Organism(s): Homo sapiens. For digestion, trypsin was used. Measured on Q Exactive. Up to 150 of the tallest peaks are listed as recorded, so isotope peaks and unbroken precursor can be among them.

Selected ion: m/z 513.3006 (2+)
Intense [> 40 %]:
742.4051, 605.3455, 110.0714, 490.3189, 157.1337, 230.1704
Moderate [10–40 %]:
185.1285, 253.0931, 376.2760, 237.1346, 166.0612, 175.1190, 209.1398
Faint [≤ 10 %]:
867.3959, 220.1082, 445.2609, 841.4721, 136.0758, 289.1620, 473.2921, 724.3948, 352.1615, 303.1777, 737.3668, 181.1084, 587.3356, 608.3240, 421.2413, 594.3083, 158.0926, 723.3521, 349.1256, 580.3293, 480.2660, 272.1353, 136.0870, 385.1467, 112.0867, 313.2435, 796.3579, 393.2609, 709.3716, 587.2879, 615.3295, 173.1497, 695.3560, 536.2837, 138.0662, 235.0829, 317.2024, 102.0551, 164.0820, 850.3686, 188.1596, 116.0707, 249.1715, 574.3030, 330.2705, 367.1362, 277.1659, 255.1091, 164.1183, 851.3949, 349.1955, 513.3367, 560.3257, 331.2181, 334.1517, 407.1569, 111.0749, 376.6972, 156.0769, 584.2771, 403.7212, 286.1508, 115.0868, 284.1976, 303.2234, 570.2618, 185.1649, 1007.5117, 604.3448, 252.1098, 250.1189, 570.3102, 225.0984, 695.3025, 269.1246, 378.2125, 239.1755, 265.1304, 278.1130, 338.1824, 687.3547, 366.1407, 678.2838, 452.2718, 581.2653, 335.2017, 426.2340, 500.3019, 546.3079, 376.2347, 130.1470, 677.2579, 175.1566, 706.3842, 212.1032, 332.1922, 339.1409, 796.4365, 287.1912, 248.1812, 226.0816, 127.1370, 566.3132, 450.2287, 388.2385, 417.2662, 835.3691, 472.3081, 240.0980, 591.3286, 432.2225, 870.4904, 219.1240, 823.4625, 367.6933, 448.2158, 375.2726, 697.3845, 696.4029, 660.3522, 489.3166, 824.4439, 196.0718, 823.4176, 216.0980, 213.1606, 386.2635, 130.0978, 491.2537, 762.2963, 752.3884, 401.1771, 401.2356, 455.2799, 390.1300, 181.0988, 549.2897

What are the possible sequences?
AIVHDNK[+229.1629]
Estimated confidence: 95%

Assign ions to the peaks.
110.0714 imm(H) | 111.0749 imm(H) isotope | 127.1370 tag reporter | 130.1470 tag reporter | 157.1337 a2 | 185.1285 b2 | 185.1649 int(IV-CO) | 209.1398 int(VH-CO) | 213.1606 int(IV) | 225.0984 int(HD-CO) | 230.1704 intact tag | 237.1346 int(VH) | 253.0931 int(HD) | 284.1976 b3 | 352.1615 int(VHD) | 367.1362 int(HDN) | 376.2760 y1 | 421.2413 y5++ | 472.3081 y2-H2O | 473.2921 y2-NH3 | 490.3189 y2 | 536.2837 b5 | 587.3356 y3-H2O | 605.3455 y3 | 724.3948 y4-H2O | 742.4051 y4 | 823.4625 y5-H2O | 824.4439 y5-NH3 | 841.4721 y5